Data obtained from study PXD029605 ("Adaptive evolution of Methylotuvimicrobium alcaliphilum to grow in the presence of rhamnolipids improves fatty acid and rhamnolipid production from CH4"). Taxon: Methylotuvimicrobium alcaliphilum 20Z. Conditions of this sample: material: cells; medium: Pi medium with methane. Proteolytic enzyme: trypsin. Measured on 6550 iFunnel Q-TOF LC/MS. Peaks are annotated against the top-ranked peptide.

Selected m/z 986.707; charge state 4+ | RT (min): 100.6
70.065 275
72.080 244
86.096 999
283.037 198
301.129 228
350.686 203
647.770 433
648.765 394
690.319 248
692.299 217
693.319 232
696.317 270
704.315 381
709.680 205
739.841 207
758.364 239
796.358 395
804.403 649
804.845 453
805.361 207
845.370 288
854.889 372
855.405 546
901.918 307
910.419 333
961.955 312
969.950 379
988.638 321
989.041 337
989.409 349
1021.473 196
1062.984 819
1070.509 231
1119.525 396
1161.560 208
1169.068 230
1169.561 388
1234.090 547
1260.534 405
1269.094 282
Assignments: 758.364 is y6 | 1070.509 is y9 +PTN | 855.405 is y14++ | 969.950 is y16++ +ND | 1062.984 is y17++ +W | 1119.525 is y18++ +L | 1169.068 is y19++ +V | 1269.094 is y21++ +AE | 692.299 is b8 | 647.770 is b14++ | 704.315 is b15++ +I | 739.841 is b16++ +A | 910.419 is b19++ +EVL | 845.370 is b18-NH3++ | 901.918 is b19-NH3++ | 301.129 is internal-WN | 70.065 is imm. P | 72.080 is imm. V | 86.096 is imm. L/I | 1169.561 is y19++ iso1
Best hit: ANSGHPGAPMGMADIAEVLWNDFLQHNPTNPN[+0.9840]WANR 0.45; else ANSGHPGAPMGMADIAEVLWNDFLQHNPTNPNWAN[+0.9840]R 0.40; else anything else 0.15